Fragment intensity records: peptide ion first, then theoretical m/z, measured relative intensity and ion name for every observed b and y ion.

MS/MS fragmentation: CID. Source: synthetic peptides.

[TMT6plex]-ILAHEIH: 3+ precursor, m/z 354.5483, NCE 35
156.077 : 440 (y1),
268.135 : 939 (y4++),
269.161 : 290 (y2),
303.653 : 130 (y5++),
332.721 : 609 (b4++),
343.254 : 290 (b1),
360.195 : 20 (y6++),
397.242 : 999 (b5++),
398.203 : 539 (y3),
453.784 : 410 (b6++),
456.338 : 500 (b2),
527.375 : 969 (b3),
535.262 : 250 (y4),
606.299 : 60 (y5),
664.434 : 30 (b4),
719.383 : 10 (y6)

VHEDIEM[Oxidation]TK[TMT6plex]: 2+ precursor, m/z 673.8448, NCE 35
237.135 : 290 (b2),
297.648 : 10 (b5++),
366.177 : 230 (b3),
376.276 : 160 (y1),
377.204 : 20 (y4++),
435.687 : 20 (b7++),
477.323 : 200 (y2),
481.204 : 220 (b4),
555.781 : 150 (y7++),
594.288 : 490 (b5),
624.359 : 999 (y3),
723.331 : 160 (b6),
753.401 : 410 (y4),
866.485 : 140 (y5),
870.366 : 80 (b7),
971.414 : 110 (b8),
981.512 : 270 (y6),
1110.555 : 509 (y7)

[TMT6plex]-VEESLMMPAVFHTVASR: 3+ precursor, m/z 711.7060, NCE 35
262.151 : 30 (y2),
329.239 : 20 (b1),
333.188 : 30 (y3),
335.685 : 30 (y6++),
409.219 : 30 (y7++),
432.257 : 40 (y4),
458.281 : 80 (b2),
494.272 : 30 (y9++),
533.304 : 999 (y5),
542.799 : 699 (y10++),
587.324 : 30 (b3),
608.319 : 170 (y11++),
670.363 : 230 (y6),
673.839 : 80 (y12++),
674.356 : 110 (b4),
773.897 : 30 (y14++),
787.440 : 430 (b5),
800.907 : 50 (b12++),
817.432 : 370 (y7),
838.418 : 10 (y15++),
851.431 : 70 (b13++),
900.965 : 30 (b14++),
902.940 : 20 (y16++),
916.500 : 130 (y8),
918.480 : 599 (b6),
936.483 : 40 (b15++),
980.000 : 20 (b16++),
987.537 : 110 (y9),
1049.521 : 460 (b7),
1084.590 : 519 (y10),
1215.630 : 50 (y11),
1217.611 : 40 (b9),
1316.679 : 20 (b10),
1346.671 : 10 (y12),
1463.748 : 20 (b11)

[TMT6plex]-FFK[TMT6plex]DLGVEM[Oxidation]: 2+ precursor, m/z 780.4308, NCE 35
295.096 : 10 (y2),
377.239 : 50 (b1),
498.800 : 809 (b4++),
524.307 : 20 (b2),
555.342 : 170 (b5++),
564.270 : 70 (y5),
583.852 : 210 (b6++),
592.315 : 40 (y8++),
633.387 : 509 (b7++),
697.908 : 999 (b8++),
881.565 : 20 (b3),
996.592 : 200 (b4),
1036.555 : 20 (y7),
1109.676 : 40 (b5),
1166.697 : 30 (b6),
1183.623 : 40 (y8),
1265.766 : 60 (b7),
1394.808 : 20 (b8)